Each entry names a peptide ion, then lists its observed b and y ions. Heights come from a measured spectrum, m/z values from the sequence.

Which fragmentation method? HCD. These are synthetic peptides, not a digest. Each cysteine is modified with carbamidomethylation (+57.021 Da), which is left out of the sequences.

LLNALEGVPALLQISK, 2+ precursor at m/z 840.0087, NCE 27
147.113 (3.6) (y1),
227.175 (8.5) (b2),
234.145 (3.6) (y2),
341.218 (18.6) (b3),
347.229 (4.2) (y3),
412.255 (33.3) (b4),
475.287 (6.1) (y4),
525.340 (7.0) (b5),
588.372 (6.6) (y5),
654.382 (7.6) (b6),
711.404 (8.7) (b7),
810.472 (9.6) (b8),
869.545 (100.0) (y8),
968.614 (8.4) (y9),
1025.635 (51.2) (y10),
1154.678 (41.6) (y11),
1267.762 (14.3) (y12),
1338.799 (8.5) (y13),
1452.842 (4.8) (y14)

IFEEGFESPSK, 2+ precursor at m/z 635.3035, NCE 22
147.113 (18.5) (y1),
261.160 (100.0) (b2),
331.198 (30.4) (y3),
390.202 (45.0) (b3),
418.230 (36.8) (y4),
505.227 (15.0) (y9^2+),
519.245 (27.1) (b4),
547.272 (19.4) (y5),
578.761 (26.4) (y10^2+),
723.335 (16.1) (b6),
751.362 (51.3) (y7),
852.377 (26.9) (b7),
880.405 (33.6) (y8),
1009.447 (76.8) (y9),
1156.516 (17.7) (y10)

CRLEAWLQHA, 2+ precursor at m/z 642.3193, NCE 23
227.114 (81.7) (y2),
317.139 (3.1) (b2),
355.172 (12.9) (y3),
408.695 (3.5) (b6^2+),
430.223 (1.1) (b3),
465.237 (7.1) (b7^2+),
468.257 (9.0) (y4),
529.266 (4.3) (b8^2+),
559.266 (7.2) (b4),
597.795 (76.1) (b9^2+),
630.303 (6.2) (b5),
654.336 (4.6) (y5),
725.373 (5.5) (y6),
816.382 (18.7) (b6),
929.466 (32.5) (b7),
967.500 (2.4) (y8),
1057.525 (100.0) (b8)